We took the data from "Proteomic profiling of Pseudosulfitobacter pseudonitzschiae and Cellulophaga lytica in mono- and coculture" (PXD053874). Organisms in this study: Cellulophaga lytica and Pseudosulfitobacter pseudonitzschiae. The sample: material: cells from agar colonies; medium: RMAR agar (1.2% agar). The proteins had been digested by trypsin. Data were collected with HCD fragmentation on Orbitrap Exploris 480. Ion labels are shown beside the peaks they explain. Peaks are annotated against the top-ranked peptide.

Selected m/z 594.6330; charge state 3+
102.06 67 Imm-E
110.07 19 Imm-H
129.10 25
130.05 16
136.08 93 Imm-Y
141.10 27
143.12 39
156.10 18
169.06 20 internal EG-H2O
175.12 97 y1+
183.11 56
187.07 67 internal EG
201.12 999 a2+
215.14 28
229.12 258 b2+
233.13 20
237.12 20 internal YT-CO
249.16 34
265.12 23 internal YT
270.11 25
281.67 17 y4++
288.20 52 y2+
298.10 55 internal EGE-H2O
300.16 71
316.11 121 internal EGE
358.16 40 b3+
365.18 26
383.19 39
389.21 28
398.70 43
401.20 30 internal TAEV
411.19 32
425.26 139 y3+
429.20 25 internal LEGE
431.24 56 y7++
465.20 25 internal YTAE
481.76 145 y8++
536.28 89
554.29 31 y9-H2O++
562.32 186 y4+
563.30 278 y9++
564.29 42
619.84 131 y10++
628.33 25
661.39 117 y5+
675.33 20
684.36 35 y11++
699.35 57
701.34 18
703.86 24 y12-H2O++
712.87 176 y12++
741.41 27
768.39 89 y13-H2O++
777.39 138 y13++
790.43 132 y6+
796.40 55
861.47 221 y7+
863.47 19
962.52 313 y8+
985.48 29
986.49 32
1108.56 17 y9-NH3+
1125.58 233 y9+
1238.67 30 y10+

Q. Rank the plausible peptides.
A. DLEGEIYTAEVHHIR [confident]
Looks chimeric with: GLEKEALEDPYFVDR (3+), giving b3+ = 300.16; y3+ = 389.21; y4+ = 536.28; b6+ = 628.33; y5+ = 699.35; y6+ = 796.40; b9+ = 985.48